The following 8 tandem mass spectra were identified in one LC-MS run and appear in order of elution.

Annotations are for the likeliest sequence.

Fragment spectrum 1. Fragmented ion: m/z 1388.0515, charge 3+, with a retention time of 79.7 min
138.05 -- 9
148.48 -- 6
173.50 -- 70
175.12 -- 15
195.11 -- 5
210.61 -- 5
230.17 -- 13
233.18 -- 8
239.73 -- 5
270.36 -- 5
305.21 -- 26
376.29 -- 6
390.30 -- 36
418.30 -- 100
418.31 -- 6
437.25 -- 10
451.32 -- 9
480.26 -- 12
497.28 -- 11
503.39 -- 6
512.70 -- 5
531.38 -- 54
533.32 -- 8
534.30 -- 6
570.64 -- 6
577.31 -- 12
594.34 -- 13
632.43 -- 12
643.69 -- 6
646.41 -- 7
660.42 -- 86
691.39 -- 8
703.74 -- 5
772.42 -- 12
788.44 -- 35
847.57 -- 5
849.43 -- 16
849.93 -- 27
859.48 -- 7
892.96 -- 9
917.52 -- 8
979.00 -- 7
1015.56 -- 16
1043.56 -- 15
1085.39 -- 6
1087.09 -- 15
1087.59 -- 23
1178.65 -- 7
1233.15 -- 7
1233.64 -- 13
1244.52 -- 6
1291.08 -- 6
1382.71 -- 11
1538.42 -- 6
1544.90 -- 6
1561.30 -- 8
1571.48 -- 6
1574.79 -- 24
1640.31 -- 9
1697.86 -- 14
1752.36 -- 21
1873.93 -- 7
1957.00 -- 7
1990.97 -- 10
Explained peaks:
175.12 y1
497.28 y4
594.34 y5
691.39 y6
788.44 y7
859.48 y8
1043.56 y10
1697.86 y17
849.43 y17^2
418.30 b1
531.38 b2
660.42 b3
1015.56 b6
1087.09 b17^2
1233.15 b19^2
480.26 y4-17
577.31 y5-17
390.30 a1
503.39 a2
632.43 a3
195.11 int. PP
305.21 intact tag
849.93 y17^2 13C
1087.59 b17^2 13C
1233.64 b19^2 13C
ID: [+304.2071]-LLEPEEPGLSRPPLPQDYEPPSQSSAPSAPPPPPQR
Confidence: 90%
Explained intensity: 61%; Cleavages seen: 13 of 35; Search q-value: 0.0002

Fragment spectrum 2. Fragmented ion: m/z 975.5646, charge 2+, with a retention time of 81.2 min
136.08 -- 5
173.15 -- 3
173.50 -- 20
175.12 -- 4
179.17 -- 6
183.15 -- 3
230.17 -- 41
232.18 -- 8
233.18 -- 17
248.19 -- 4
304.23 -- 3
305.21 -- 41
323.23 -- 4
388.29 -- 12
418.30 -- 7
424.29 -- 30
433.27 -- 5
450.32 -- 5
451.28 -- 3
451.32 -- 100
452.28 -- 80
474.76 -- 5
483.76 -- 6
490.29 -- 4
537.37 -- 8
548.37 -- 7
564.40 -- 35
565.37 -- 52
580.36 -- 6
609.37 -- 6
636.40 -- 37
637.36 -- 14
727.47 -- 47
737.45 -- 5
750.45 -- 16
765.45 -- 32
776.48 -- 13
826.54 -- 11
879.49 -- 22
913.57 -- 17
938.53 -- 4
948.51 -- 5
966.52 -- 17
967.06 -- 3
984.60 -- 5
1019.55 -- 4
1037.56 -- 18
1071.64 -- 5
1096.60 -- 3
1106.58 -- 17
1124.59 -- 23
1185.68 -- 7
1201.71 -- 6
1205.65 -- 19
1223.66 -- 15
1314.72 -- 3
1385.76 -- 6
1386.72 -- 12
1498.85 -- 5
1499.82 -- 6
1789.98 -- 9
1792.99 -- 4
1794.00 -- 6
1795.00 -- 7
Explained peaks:
451.32 y1
564.40 y2
727.47 y3
826.54 y4
913.57 y5
984.60 y6
1071.64 y7
1185.68 y8
1314.72 y9
1385.76 y10
1498.85 y11
452.28 b1
565.37 b2
636.40 b3
765.45 b4
879.49 b5
966.52 b6
1037.56 b7
1124.59 b8
1223.66 b9
1386.72 b10
1499.82 b11
948.51 b6-18
1019.55 b7-18
1106.58 b8-18
1205.65 b9-18
424.29 a1
537.37 a2
737.45 a4
938.53 a6
1096.60 a8
136.08 imm. Y
305.21 intact tag
ID: [+304.2071]-FLAENSASVYIK[+304.2071]
Confidence: 99%
Explained intensity: 73%; Cleavages seen: 11 of 11; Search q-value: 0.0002; Protein match: Cullin-3 (Cul3, B5DF89); Residues: 224-235
Another precursor seems to contribute: [+304.2071]-QGFLPLNTPVEK[+304.2071] [z=2] - b2 490.29, y2 580.36, b3 637.36, b4 750.45, y4 776.48, y8 1201.71

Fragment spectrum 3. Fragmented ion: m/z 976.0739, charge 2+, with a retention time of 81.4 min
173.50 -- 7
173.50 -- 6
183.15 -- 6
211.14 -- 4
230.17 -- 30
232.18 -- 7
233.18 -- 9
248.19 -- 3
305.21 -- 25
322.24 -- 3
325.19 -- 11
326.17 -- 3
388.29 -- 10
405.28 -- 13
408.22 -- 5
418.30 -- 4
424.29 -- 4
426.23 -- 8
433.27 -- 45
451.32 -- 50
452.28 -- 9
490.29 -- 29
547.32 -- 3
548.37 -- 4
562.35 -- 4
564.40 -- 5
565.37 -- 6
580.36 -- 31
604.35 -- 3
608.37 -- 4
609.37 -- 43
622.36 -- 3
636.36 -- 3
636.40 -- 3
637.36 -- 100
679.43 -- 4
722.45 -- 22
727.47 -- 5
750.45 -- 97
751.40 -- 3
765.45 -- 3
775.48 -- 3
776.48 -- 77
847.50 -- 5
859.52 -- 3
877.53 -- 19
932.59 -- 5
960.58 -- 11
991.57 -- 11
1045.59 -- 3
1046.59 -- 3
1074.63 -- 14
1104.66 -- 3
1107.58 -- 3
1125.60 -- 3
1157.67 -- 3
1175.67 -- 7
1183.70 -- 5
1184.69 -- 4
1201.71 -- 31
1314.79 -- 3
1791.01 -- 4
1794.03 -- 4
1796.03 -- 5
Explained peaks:
451.32 y1
580.36 y2
679.43 y3
776.48 y4
877.53 y5
991.57 y6
1104.66 y7
1201.71 y8
1314.79 y9
433.27 b1
490.29 b2
637.36 b3
750.45 b4
847.50 b5
960.58 b6
1074.63 b7
1175.67 b8
562.35 y2-18
859.52 y5-18
1183.70 y8-18
1184.69 y8-17
1157.67 b8-18
405.28 a1
609.37 a3
722.45 a4
932.59 a6
183.15 int. LP-28
211.14 int. LP
325.19 int. PLN
326.17 int. PVE
426.23 int. PLNT
622.36 int. PLNTPV
305.21 intact tag
ID: [+304.2071]-QGFLPLNTPVEK[+304.2071]
Confidence: 99%
Explained intensity: 81%; Cleavages seen: 11 of 11; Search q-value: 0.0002; Protein match: RIMS-binding protein 2 (Rimbp2, Q9JIR1); Residues: 928-939

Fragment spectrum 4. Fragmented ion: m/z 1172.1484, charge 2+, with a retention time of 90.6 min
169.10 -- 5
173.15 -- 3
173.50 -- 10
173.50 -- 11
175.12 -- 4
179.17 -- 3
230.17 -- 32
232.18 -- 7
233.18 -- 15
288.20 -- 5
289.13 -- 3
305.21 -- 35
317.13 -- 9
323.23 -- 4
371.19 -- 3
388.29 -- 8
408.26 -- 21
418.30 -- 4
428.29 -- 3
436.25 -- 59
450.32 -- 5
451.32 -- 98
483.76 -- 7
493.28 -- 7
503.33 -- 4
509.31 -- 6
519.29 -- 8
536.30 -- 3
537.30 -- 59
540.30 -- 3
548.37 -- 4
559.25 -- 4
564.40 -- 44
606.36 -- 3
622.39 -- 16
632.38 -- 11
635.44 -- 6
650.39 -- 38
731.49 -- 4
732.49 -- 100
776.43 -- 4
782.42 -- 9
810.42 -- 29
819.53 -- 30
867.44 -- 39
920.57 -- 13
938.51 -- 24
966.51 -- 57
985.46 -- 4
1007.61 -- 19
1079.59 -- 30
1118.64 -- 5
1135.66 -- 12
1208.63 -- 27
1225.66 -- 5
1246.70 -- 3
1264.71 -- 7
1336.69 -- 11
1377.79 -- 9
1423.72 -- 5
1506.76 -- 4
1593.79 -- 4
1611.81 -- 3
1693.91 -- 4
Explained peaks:
451.32 y1
564.40 y2
635.44 y3
732.49 y4
819.53 y5
920.57 y6
1007.61 y7
1135.66 y8
1264.71 y9
1377.79 y10
1693.91 y13
436.25 b1
537.30 b2
650.39 b3
810.42 b4
867.44 b5
966.51 b6
1079.59 b7
1208.63 b8
1336.69 b9
1423.72 b10
1611.81 b12
1118.64 y8-17
1246.70 y9-18
519.29 b2-18
632.38 b3-18
1506.76 b11-18
1593.79 b12-18
408.26 a1
509.31 a2
622.39 a3
782.42 a4
938.51 a6
169.10 int. PA
317.13 int. C[+57.0215]GV
371.19 int. LEQ
305.21 intact tag
ID: [+304.2071]-MTIC[+57.0215]GVLEQSTSPALK[+304.2071]
Confidence: 99%
Explained intensity: 84%; Cleavages seen: 15 of 15; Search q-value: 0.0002; Protein match: Exopolyphosphatase PRUNE1 (Prune1, Q6AYG3); Residues: 310-325

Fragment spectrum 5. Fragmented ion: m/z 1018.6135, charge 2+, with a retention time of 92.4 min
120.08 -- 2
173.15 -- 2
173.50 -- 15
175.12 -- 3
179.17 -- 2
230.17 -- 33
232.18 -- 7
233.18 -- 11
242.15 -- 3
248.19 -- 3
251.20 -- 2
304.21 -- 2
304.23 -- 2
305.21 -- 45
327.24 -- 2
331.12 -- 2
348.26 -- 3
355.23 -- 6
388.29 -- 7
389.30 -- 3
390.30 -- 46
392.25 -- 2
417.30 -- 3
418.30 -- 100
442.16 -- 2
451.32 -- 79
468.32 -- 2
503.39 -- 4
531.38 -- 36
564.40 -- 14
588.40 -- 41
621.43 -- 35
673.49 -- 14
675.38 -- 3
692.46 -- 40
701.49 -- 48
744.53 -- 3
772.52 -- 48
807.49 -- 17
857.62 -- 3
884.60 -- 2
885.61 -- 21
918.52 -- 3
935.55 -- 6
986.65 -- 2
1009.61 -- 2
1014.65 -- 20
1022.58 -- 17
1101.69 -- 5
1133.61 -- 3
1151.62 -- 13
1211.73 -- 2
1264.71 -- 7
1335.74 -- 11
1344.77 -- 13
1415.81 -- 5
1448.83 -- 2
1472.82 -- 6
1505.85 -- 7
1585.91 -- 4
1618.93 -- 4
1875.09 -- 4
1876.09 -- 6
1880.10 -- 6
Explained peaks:
451.32 y1
564.40 y2
621.43 y3
692.46 y4
807.49 y5
935.55 y6
1022.58 y7
1151.62 y8
1264.71 y9
1335.74 y10
1448.83 y11
1505.85 y12
1618.93 y13
418.30 b1
531.38 b2
588.40 b3
701.49 b4
772.52 b5
885.61 b6
1014.65 b7
1101.69 b8
1344.77 b10
1415.81 b11
1472.82 b12
1585.91 b13
918.52 y6-17
1133.61 y8-18
1211.73 b9-18
390.30 a1
503.39 a2
673.49 a4
744.53 a5
857.62 a6
986.65 a7
1009.61 parent-18^2
242.15 int. GLA
331.12 int. SQD
355.23 int. LGLA
305.21 intact tag
ID: [+304.2071]-ILGLAIESQDAGIK[+304.2071]
Confidence: 99%
Explained intensity: 85%; Cleavages seen: 13 of 13; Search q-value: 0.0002; Protein match: Synaptosomal-associated protein 23 (Snap23, O70377); Residues: 27-40

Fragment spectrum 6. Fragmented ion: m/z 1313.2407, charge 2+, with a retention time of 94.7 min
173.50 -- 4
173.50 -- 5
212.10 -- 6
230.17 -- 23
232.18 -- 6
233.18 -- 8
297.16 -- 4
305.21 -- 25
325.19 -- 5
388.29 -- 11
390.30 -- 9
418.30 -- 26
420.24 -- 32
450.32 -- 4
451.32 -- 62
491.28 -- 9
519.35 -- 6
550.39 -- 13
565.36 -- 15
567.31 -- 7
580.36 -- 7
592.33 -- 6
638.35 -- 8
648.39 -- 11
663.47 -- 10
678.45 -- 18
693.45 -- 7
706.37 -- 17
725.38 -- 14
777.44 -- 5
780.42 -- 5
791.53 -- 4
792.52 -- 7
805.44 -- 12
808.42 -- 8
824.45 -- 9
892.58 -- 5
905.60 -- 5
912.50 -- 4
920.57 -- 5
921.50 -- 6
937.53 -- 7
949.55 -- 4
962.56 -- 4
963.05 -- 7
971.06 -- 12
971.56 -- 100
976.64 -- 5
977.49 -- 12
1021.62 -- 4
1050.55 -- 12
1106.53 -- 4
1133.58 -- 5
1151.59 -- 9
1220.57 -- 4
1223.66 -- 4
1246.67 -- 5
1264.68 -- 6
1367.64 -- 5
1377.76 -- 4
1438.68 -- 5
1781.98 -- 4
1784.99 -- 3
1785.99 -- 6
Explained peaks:
451.32 y1
580.36 y2
693.45 y3
920.57 y5
420.24 b1
567.31 b2
638.35 b3
725.38 b4
824.45 b5
937.53 b6
1223.66 b9
297.16 int. PQA
305.21 intact tag
ID: [+304.2071]-DFASVLTNASPQAVNLLEK[+304.2071]
Confidence: 99%
Explained intensity: 28%; Cleavages seen: 11 of 18; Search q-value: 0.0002; Protein match: Mitogen-activated protein kinase 12 (Mapk12, Q63538); Residues: 272-290

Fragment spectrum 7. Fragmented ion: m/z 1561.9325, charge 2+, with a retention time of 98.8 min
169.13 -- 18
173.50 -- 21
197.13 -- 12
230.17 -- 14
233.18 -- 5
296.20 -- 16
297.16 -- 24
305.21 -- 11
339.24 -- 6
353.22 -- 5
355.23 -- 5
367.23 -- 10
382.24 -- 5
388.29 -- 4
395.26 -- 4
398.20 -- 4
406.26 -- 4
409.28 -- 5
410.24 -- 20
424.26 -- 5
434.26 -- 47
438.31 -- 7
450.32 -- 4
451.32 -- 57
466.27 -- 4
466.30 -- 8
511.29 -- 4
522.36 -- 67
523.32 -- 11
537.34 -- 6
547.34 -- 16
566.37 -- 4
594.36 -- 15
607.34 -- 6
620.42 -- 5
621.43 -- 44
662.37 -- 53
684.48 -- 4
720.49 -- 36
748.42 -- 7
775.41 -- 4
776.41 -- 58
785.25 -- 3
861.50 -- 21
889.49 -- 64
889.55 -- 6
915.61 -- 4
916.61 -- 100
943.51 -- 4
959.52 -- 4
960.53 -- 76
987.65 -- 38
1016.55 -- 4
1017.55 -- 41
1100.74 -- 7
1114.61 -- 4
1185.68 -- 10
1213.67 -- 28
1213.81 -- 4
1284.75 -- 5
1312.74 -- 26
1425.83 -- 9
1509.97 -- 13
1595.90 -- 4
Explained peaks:
451.32 y1
522.36 y2
621.43 y3
720.49 y4
916.61 y6
987.65 y7
1100.74 y8
1213.81 y9
1509.97 y12
434.26 b1
547.34 b2
662.37 b3
776.41 b4
889.49 b5
960.53 b6
1017.55 b7
1114.61 b8
1213.67 b9
1312.74 b10
1425.83 b11
943.51 b6-17
1595.90 b13-18
406.26 a1
748.42 a4
861.50 a5
1185.68 a9
1284.75 a10
169.13 int. PV-28
197.13 int. PV
296.20 int. PVV
297.16 int. PAQ
353.22 int. GPVV
355.23 int. QLI
367.23 int. APVV
395.26 int. LIAP
398.20 int. TPAQ
409.28 int. PVVL
410.24 int. PAQL
466.30 int. PVVVA
523.32 int. PAQLI
594.36 int. PAQLIA
305.21 intact tag
ID: [+304.2071]-EIDNLAGPVVLSTPAQLIAPVVVAK[+304.2071]
Confidence: 99%
Explained intensity: 89%; Cleavages seen: 20 of 24; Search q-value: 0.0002; Protein match: Neurobeachin (Nbea, A0A8I6AP41); Residues: 2133-2157

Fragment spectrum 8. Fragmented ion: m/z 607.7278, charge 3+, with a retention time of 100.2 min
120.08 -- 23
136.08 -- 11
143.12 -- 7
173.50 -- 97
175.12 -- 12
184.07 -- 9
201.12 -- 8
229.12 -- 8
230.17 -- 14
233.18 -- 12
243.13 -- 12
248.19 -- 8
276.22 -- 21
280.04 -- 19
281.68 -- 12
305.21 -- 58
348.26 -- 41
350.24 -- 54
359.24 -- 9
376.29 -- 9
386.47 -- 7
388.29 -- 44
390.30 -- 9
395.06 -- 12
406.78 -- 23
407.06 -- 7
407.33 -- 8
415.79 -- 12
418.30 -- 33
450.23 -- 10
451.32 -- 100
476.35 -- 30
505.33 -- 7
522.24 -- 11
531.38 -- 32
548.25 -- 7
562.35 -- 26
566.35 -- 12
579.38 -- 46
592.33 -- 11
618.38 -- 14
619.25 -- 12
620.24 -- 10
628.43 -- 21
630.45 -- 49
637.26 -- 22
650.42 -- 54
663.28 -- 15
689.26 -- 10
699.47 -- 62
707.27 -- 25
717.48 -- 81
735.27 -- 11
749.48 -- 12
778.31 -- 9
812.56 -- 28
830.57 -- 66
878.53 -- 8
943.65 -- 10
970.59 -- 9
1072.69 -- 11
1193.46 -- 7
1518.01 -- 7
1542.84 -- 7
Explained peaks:
451.32 y1
579.38 y2
650.42 y3
749.48 y4
878.53 y5
418.30 b1
531.38 b2
630.45 b3
717.48 b4
830.57 b5
943.65 b6
1072.69 b7
562.35 y2-17
281.68 y2-17^2
699.47 b4-18
812.56 b5-18
390.30 a1
201.12 int. SL
229.12 int. EV
243.13 int. IE
305.21 intact tag
ID: [+304.2071]-ILVSLIEVAQK[+304.2071]
Confidence: 99%
Explained intensity: 50%; Cleavages seen: 10 of 10; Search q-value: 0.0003; Protein match: Ubiquitin-associated domain-containing protein 1 (Ubac1, Q5XIR9); Residues: 155-165

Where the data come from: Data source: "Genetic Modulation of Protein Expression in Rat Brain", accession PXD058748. The material is from Rattus norvegicus. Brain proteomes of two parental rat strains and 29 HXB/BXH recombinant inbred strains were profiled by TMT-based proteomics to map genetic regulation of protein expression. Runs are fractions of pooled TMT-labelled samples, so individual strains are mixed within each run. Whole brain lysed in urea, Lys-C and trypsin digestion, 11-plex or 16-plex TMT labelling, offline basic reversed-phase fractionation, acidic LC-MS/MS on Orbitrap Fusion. The sample: material: whole brain. Enzymatic digestion was performed using trypsin. Fragmentation by HCD; spectra measured on Orbitrap Fusion.